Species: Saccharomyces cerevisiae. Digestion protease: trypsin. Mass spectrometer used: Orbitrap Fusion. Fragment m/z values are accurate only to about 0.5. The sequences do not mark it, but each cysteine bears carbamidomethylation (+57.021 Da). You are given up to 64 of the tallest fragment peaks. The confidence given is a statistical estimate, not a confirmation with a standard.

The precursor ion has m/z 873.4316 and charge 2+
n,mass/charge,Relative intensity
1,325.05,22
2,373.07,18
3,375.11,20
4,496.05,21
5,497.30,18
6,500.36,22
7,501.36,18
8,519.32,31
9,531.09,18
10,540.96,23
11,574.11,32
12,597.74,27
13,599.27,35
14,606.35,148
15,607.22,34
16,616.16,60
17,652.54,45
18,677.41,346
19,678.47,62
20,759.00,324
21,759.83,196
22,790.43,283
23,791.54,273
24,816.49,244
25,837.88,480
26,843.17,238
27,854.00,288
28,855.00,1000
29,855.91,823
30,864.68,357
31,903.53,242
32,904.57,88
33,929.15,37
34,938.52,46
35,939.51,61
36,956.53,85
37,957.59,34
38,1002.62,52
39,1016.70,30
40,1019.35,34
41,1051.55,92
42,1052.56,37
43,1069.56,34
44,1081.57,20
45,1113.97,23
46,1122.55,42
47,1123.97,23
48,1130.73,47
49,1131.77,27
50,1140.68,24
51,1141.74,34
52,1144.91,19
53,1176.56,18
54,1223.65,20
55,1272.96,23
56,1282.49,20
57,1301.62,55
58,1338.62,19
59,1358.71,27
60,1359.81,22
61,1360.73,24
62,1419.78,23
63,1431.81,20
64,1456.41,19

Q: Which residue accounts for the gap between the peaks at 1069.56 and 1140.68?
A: The separation is 71.12, consistent with alanine (A) at residue mass 71.04.

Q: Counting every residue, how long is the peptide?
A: Residues: 16.

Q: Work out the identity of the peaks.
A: y4+ 519.32, y5+ +S 606.35, y6+ +A 677.41, y7+ +I 790.43, y8+ +I 903.53, y9+ +V 1002.62, y10+ +Q 1130.73, b6+ 616.16, b9+ +QVI 956.53, b10+ +I 1069.56, b11+ +A 1140.68, b6-NH3+ 599.27, b9-H2O+ 938.52, b9-NH3+ 939.51, b10-H2O+ 1051.55, b11-H2O+ 1122.55, b13-H2O+ 1338.62, p-H2O++ 864.68, y5+ M+1 607.22, y6+ M+1 678.47, y8+ M+1 904.57, b9+ M+1 957.59, y10+ M+1 1131.77

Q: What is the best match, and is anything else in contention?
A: SLDANDQVIIASENEK [0.99]